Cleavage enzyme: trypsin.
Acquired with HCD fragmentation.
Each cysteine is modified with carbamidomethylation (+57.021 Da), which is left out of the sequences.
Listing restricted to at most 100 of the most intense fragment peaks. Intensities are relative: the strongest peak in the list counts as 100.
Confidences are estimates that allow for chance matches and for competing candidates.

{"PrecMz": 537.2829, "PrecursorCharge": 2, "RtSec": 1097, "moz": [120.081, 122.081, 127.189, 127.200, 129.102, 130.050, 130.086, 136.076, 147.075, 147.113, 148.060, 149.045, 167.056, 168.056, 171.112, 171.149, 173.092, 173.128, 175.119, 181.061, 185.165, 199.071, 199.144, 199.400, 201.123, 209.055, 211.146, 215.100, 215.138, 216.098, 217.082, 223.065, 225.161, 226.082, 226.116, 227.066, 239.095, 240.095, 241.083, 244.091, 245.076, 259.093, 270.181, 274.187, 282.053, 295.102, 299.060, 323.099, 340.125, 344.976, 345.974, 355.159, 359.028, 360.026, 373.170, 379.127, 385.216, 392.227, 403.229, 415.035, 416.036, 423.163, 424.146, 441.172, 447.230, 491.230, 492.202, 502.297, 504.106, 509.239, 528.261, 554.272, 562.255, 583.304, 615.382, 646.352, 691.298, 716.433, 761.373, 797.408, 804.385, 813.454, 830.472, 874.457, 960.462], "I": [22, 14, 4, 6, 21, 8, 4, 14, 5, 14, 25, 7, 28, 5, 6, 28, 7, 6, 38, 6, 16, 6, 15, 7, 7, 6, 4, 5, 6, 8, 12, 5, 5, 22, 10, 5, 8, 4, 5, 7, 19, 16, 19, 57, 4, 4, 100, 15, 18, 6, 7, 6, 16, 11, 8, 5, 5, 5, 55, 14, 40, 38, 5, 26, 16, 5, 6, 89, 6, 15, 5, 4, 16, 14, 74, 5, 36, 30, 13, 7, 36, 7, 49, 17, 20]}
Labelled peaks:
ion	m/z
y1 +R	175.119
y2 +V	274.187
y3 +E	403.229
y4 +V	502.297
y5 +L	615.382
y6 +T	716.433
y7 +N	830.472
b2 +EN	244.091
y3-H2O	385.216
b2-H2O	226.082
b2-NH3	227.066
b3-H2O	340.125
b4-H2O	441.172
a2	216.098
Likeliest peptide: ENNTLVEVR
Conf.: 99%
Modifications: none | Elemental formula: C44H76N14O17 | Monoisotopic mass: 1072.5513 Da | Precursor mass error: -0.0 ppm | Protein's organism: Stylophora pistillata | Cleavage: one end was not made by the enzyme | Residues the ladder does not order: E1-N2